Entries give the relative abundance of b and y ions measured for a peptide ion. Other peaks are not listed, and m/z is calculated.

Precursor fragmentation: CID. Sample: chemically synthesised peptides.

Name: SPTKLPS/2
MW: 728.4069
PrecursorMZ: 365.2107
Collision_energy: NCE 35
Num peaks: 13
185.092 56 b2+
203.103 33 y2+
264.163 7 b5++
273.168 4 y5++
312.689 48 b6++
316.187 7 y3+
321.695 100 y6++
414.235 4 b4+
444.282 11 y4+
527.319 52 b5+
545.329 78 y5+
624.372 19 b6+
642.382 7 y6+

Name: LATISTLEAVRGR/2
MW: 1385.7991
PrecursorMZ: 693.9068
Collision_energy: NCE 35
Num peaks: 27
232.140 7 y2+
286.176 9 b3+
388.242 3 y3+
399.260 2 b4+
400.741 3 y7++
451.264 9 y8++
486.292 5 b5+
487.310 3 y4+
494.780 12 y9++
551.322 14 y10++
558.347 29 y5+
578.340 14 b11++
587.340 17 b6+
601.846 33 y11++
606.851 100 b12++
637.365 59 y12++
687.390 7 y6+
800.474 12 y7+
829.467 3 b8+
901.521 10 y8+
988.553 21 y9+
999.572 7 b10+
1101.637 2 y10+
1155.673 12 b11+
1202.685 3 y11+
1212.695 9 b12+
1273.722 3 y12+

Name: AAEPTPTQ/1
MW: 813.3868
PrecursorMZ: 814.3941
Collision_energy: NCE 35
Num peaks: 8
248.124 1 y2+
345.177 38 y3+
446.225 2 y4+
470.225 4 b5+
543.277 100 y5+
567.277 1 b6+
668.325 15 b7+
672.320 11 y6+

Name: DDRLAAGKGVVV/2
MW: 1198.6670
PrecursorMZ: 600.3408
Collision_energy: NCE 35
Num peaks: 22
217.155 5 y2+
316.223 4 y3+
373.245 2 y4+
387.162 6 b3+
414.222 10 b8++
442.733 12 b9++
485.314 39 y10++
492.267 51 b10++
500.246 9 b4+
501.340 6 y5+
541.801 46 b11++
542.827 100 y11++
558.361 5 y6+
571.283 30 b5+
629.398 4 y7+
642.321 39 b6+
699.342 22 b7+
700.435 8 y8+
813.519 3 y9+
827.437 30 b8+
884.458 4 b9+
983.527 16 b10+

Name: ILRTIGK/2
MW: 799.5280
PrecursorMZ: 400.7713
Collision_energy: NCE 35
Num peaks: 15
147.113 19 y1+
204.134 45 y2+
209.637 1 y4++
227.175 16 b2+
287.687 6 y5++
317.218 5 y3+
327.719 4 b6++
344.229 37 y6++
383.277 98 b3+
418.266 13 y4+
484.324 8 b4+
574.367 77 y5+
597.408 76 b5+
654.430 100 b6+
687.451 36 y6+

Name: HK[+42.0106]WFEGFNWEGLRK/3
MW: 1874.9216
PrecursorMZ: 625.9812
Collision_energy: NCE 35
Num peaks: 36
237.163 1 y4++
301.685 1 y5++
303.214 3 y2+
308.172 23 b2+
385.685 3 b5++
394.724 10 y6++
414.195 3 b6++
416.298 2 y3+
451.746 12 y7++
473.319 38 y4+
487.730 2 b7++
494.251 6 b3+
525.280 5 y8++
544.751 3 b8++
553.791 24 y9++
602.362 35 y5+
618.312 5 y10++
637.791 6 b9++
641.319 8 b4+
691.846 15 y11++
702.312 2 b10++
730.823 2 b11++
770.362 20 b5+
784.886 100 y12++
787.365 2 b12++
788.441 23 y6+
827.383 23 b6+
865.415 14 b13++
869.939 57 y13++
902.484 16 y7+
974.452 19 b7+
1049.553 2 y8+
1088.495 20 b8+
1106.574 3 y9+
1235.617 2 y10+
1274.574 3 b9+

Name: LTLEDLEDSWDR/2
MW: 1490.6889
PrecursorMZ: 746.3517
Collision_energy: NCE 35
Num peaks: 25
215.139 4 b2+
290.146 7 y2+
328.223 5 b3+
457.266 20 b4+
460.709 3 y7++
476.225 29 y3+
518.223 16 y8++
563.257 48 y4+
572.293 29 b5+
582.744 4 y9++
639.286 91 y10++
678.284 99 y5+
685.377 37 b6+
689.810 29 y11++
807.327 99 y6+
814.419 31 b7+
920.411 47 y7+
929.446 26 b8+
1016.478 11 b9+
1035.438 100 y8+
1164.480 64 y9+
1202.558 11 b10+
1277.564 53 y10+
1317.584 12 b11+
1378.612 7 y11+

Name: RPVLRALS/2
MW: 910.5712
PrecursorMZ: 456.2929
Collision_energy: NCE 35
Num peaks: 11
254.161 4 b2+
311.711 32 b5++
347.230 25 b6++
353.230 4 b3+
378.242 29 y7++
403.772 100 b7++
446.272 29 y4+
466.314 7 b4+
559.356 7 y5+
658.425 11 y6+
755.477 100 y7+

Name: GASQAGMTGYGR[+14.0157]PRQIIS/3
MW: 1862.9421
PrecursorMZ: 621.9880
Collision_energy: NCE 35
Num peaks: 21
216.098 4 b3+
308.692 1 y5++
344.156 2 b4+
415.194 13 b5+
470.788 3 y8++
472.215 2 b6+
552.320 3 y9++
576.267 9 b12++
580.830 20 y10++
603.255 4 b7+
616.378 2 y5+
631.354 14 y11++
696.874 11 y12++
704.303 2 b8+
713.430 6 y6+
725.385 100 y13++
761.325 80 b9+
823.415 9 b16++
824.933 16 y15++
868.449 13 y16++
879.957 21 b17++

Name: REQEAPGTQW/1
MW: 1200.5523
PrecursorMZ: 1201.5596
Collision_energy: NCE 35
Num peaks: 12
414.210 9 b3+
434.203 2 y3+
543.252 100 b4+
588.278 68 y5+
614.289 41 b5+
659.315 8 y6+
711.342 4 b6+
768.363 6 b7+
869.411 17 b8+
916.416 4 y8+
997.470 46 b9+
1045.458 2 y9+

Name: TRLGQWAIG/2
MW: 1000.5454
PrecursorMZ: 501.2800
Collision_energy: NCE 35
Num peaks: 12
189.123 8 y2+
258.156 3 b2+
260.160 1 y3+
371.240 2 b3+
407.222 27 b7++
428.262 1 b4+
446.240 7 y4+
463.764 100 b8++
556.320 6 b5+
742.399 4 b6+
744.404 4 y7+
813.437 32 b7+

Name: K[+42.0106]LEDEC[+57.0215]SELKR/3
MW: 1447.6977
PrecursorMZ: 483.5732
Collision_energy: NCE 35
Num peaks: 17
175.119 1 y1+
284.197 11 b2+
316.690 1 y5++
396.705 6 y6++
413.239 3 b3+
416.298 3 y3+
452.689 5 b7++
461.227 13 y7++
518.740 15 y8++
528.266 5 b4+
545.341 2 y4+
573.753 19 b9++
583.261 100 y9++
632.373 3 y5+
639.803 25 y10++
657.309 2 b5+
792.403 1 y6+

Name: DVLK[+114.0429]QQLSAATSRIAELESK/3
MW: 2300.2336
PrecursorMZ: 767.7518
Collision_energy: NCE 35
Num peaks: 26
234.145 6 y2+
328.187 6 b3+
476.271 11 y4+
516.788 3 y9++
567.312 9 y10++
570.325 14 b4+
602.830 9 y11++
605.314 3 y5+
638.349 11 y12++
676.351 3 y6+
681.865 26 y13++
698.383 9 b5+
738.407 34 y14++
756.910 9 b13++
802.436 23 y15++
813.452 3 b14++
826.442 3 b6+
848.971 6 b15++
866.465 100 y16++
913.492 17 b16++
939.526 6 b7+
987.534 46 y17++
1026.558 6 b8+
1034.555 20 b18++
1044.076 34 y18++
1078.071 3 b19++